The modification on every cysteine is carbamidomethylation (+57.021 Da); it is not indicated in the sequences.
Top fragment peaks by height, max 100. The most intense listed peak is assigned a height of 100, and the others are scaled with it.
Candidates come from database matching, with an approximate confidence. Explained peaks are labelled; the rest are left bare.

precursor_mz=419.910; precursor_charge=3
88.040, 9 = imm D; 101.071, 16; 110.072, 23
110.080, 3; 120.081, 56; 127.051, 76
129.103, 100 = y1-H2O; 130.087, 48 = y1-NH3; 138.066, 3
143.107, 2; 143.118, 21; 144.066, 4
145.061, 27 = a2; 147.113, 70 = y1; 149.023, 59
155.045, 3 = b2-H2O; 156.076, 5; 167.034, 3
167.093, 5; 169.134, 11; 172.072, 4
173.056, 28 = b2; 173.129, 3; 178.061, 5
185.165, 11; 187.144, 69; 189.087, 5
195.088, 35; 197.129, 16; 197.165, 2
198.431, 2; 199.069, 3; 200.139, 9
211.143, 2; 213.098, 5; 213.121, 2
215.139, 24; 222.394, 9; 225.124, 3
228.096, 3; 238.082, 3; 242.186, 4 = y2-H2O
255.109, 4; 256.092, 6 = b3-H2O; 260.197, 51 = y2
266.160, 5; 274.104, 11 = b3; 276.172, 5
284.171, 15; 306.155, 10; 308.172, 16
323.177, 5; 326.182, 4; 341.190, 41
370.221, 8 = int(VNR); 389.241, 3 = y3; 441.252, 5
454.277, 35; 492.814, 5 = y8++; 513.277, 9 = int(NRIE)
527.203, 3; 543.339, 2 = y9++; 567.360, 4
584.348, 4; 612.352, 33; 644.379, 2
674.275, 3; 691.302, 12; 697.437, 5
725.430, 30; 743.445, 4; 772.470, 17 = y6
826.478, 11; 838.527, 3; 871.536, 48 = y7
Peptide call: GDTLVNRIELK, probability 99%
Explained intensity: 37%; Protein: Green fluorescent protein (GFP, P42212); Position in protein: 116-126; Peptide ends: one end was not made by the enzyme

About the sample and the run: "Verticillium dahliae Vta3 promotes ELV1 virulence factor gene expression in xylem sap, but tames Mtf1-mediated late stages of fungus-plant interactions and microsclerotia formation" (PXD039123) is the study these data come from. Sample origin: Verticillium dahliae JR2. Sample conditions: strain: JR2; material: mycelium; medium: potato dextrose medium; time: 5 days growth; extract: GFP-Trap pull-down eluate. Enzyme: trypsin. Recorded on Q Exactive HF. Fragment m/z values are singly charged equivalents where a charge could be assigned, and as recorded otherwise.